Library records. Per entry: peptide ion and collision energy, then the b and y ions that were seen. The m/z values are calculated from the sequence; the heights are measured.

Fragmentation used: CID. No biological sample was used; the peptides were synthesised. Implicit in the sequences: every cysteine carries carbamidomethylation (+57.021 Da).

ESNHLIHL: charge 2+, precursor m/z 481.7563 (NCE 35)
217.082 = 4.00 "b2"
234.596 = 2.00 "b4++"
269.161 = 26.00 "y2"
316.698 = 5.00 "y5++"
347.680 = 1.00 "b6++"
373.719 = 31.01 "y6++"
382.245 = 10.00 "y3"
416.209 = 100.00 "b7++"
417.235 = 47.00 "y7++"
468.184 = 6.00 "b4"
495.329 = 11.00 "y4"
581.268 = 12.00 "b5"
632.388 = 10.00 "y5"
694.352 = 28.00 "b6"
746.431 = 10.00 "y6"
831.411 = 8.00 "b7"

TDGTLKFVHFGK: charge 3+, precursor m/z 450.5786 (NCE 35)
217.082 = 10.00 "b2"
244.634 = 3.00 "y4++"
351.203 = 6.00 "y3"
367.703 = 3.00 "y6++"
375.151 = 1.00 "b4"
431.750 = 8.00 "y7++"
488.262 = 15.00 "y4"
500.267 = 2.00 "b9++"
538.816 = 4.00 "y9++"
567.327 = 100.00 "y10++"
587.330 = 3.00 "y5"
602.311 = 2.00 "b11++"
616.330 = 6.00 "b6"
624.840 = 14.00 "y11++"
734.398 = 4.00 "y6"
763.398 = 1.00 "b7"
862.467 = 2.00 "b8"

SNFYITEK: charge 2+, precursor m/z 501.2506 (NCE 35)
147.113 = 1.00 "y1"
202.082 = 49.00 "b2"
276.155 = 4.00 "y2"
349.151 = 28.00 "b3"
377.203 = 45.00 "y3"
400.713 = 18.01 "y6++"
457.735 = 6.00 "y7++"
490.287 = 48.00 "y4"
512.214 = 5.00 "b4"
625.298 = 10.00 "b5"
653.350 = 72.02 "y5"
726.346 = 2.00 "b6"
800.419 = 100.00 "y6"
855.388 = 3.00 "b7"

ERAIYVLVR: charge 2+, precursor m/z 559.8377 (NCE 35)
175.119 = 6.00 "y1"
274.187 = 1.00 "y2"
286.151 = 4.00 "b2"
357.188 = 1.00 "b3"
387.271 = 4.00 "y3"
470.272 = 1.00 "b4"
486.340 = 8.00 "y4"
495.316 = 100.00 "y8++"
633.336 = 2.00 "b5"
649.403 = 13.00 "y5"
732.404 = 7.00 "b6"
762.487 = 6.00 "y6"
833.524 = 18.99 "y7"
845.488 = 11.00 "b7"
944.556 = 17.00 "b8"